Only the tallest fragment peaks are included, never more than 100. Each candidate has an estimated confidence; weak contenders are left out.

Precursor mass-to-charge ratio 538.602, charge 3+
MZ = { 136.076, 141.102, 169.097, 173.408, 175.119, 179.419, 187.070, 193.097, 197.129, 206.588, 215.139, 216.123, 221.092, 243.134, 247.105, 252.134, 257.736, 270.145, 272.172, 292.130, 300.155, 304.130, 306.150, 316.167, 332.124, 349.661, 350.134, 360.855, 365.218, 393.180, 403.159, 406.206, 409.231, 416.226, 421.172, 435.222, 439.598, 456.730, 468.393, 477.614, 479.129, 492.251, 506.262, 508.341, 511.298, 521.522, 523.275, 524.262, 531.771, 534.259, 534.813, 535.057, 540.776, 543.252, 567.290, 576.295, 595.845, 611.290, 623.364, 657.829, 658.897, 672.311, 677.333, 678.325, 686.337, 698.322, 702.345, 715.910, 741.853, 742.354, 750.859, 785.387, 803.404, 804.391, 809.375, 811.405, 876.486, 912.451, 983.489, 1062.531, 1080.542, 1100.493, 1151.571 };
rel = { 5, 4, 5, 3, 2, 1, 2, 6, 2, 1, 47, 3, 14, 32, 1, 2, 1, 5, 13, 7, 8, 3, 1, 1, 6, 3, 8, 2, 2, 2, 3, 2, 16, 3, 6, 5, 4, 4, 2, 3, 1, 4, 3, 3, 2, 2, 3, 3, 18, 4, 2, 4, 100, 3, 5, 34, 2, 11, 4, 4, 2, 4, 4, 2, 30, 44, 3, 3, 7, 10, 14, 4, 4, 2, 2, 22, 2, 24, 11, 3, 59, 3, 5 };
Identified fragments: immonium Y at 136.076; int(AP-CO) at 141.102; int(AP) at 169.097; y1 at 175.119; int(EG) at 187.070; int(GY-CO) at 193.097; a2 at 215.139; int(GY) at 221.092; b2 at 243.134; int(PAT-H2O) at 252.134; int(PAT) at 270.145; y2 at 272.172; int(GYA) at 292.130; b3 at 300.155; y5^2+ at 306.150; int(EGY-H2O) at 332.124; y6^2+ at 349.661; int(EGY) at 350.134; y7^2+ at 406.206; y3 at 409.231; int(EGYA) at 421.172; y8^2+ at 456.730; y9^2+ at 492.251; a5 at 506.262; y4 at 524.262; y10-H2O^2+ at 531.771; b5 at 534.259; y10^2+ at 540.776; y11-H2O^2+ at 567.290; y11^2+ at 576.295; y5 at 611.290; y12^2+ at 657.829; y13-H2O^2+ at 677.333; y13^2+ at 686.337; y6 at 698.322; b7 at 702.345; y14-H2O^2+ at 741.853; y14-H2O^2+ iso1 at 742.354; y14^2+ at 750.859; b8-H2O at 785.387; y7 at 811.405; y8 at 912.451; y9 at 983.489; y10-H2O at 1062.531; y10 at 1080.542; y11 at 1151.571
Possible sequences:
* IEGYAPATLSSDHPR	0.99
Elemental formula: C70H108N20O24; Share of listed intensity explained: 87%; Organism: Ferrimicrobium acidiphilum; Neutral mass: 1612.784 Da; Cleavage: one end was not made by the enzyme; Order not fixed by the main ion series: none

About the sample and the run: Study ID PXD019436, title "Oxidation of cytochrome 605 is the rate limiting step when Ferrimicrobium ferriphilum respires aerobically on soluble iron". organism=Ferrimicrobium acidiphilum DSM 19497. Sample conditions: strain: DSM 19497; material: cells. Cleaved with trypsin. Fragmentation was carried out by HCD, with Orbitrap Fusion as the instrument.